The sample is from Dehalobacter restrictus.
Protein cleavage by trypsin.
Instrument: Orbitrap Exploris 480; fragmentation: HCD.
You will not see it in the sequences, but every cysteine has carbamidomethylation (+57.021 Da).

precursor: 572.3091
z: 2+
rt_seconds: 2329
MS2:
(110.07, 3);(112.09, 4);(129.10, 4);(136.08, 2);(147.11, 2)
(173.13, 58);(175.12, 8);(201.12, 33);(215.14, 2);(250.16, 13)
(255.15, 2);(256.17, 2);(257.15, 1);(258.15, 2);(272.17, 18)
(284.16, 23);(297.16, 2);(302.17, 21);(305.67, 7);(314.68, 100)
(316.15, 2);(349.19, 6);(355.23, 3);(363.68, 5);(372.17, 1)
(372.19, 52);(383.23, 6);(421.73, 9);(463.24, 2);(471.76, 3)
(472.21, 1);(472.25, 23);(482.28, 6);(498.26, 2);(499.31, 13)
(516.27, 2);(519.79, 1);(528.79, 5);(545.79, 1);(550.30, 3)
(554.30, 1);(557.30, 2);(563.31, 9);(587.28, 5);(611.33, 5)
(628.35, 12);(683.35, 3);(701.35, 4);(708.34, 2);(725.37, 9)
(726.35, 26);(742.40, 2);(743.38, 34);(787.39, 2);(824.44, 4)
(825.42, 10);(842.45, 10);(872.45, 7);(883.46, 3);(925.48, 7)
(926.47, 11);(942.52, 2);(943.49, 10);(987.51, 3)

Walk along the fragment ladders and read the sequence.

Precursor m/z 572.3091 at 2+ works out to 1142.604 Da neutral mass.

y series, read from the C-terminus, beginning at water plus a proton (19.018):
y1 175.12: +156.10 = R
y2 272.17: +97.05 = P
y4 499.31: +227.14 = a gap that could be A + R, or L/I + N, or Q + V
y5 628.35: +129.04 = E
y6 743.38: +115.03 = a gap consistent with D
y7 842.45: +99.07 = V
y8 943.49: +101.04 = T
Last y ion to whole peptide (MH+): 200.12 = a gap that could be L/I + S, or T + V

b fragments, read from the N-terminus, starting with one proton (1.007):
b2 201.12: +200.11 = a gap that could be L/I + S, or T + V
b3 302.17: +101.05 = T
b5 516.27: +214.10 = a gap that could be D + V
b 872.45: +356.18 = a gap of unknown composition
Interval from the last b ion to the full peptide (MH+ less H2O): 253.15 = a gap that could be P + R

So far the sequence reads [gap 200.11]TV[gap 115.03]E[gap 227.14]PR, with masses in place of the unread parts.

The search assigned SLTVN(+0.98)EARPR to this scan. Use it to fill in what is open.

- SL: calculated 200.116, observed 200.11
- N(+0.98): calculated 115.027, observed 115.03
- AR: calculated 227.138, observed 227.14
Its calculated mass is 1142.604 Da, and the precursor gives 1142.604.

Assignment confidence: high
Ions assigned:
* 112.09 = imm. R-NH3
* 173.13 = a2
* 175.12 = y1
* 201.12 = b2
* 215.14 = internal LT
* 255.15 = y2-NH3
* 272.17 = y2
* 284.16 = b3-H2O
* 302.17 = b3
* 305.67 = y5-H2O^2+
* 314.68 = y5^2+
* 316.15 = internal TVN(+0.98)
* 363.68 = y6-NH3^2+
* 372.19 = y6^2+
* 383.23 = b4-H2O
* 421.73 = y7^2+
* 463.24 = y8-H2O^2+
* 472.21 = internal N(+0.98)EAR
* 472.25 = y8^2+
* 482.28 = y4-NH3
* 498.26 = b5-H2O
* 499.31 = y4
* 516.27 = b5
* 519.79 = y9-H2O^2+
* 528.79 = y9^2+
* 563.31 = p-H2O^2+
* 611.33 = y5-NH3
* 628.35 = y5
* 725.37 = y6-H2O
* 726.35 = y6-NH3
* 743.38 = y6
* 824.44 = y7-H2O
* 825.42 = y7-NH3
* 842.45 = y7
* 872.45 = b8
* 925.48 = y8-H2O
* 926.47 = y8-NH3
* 943.49 = y8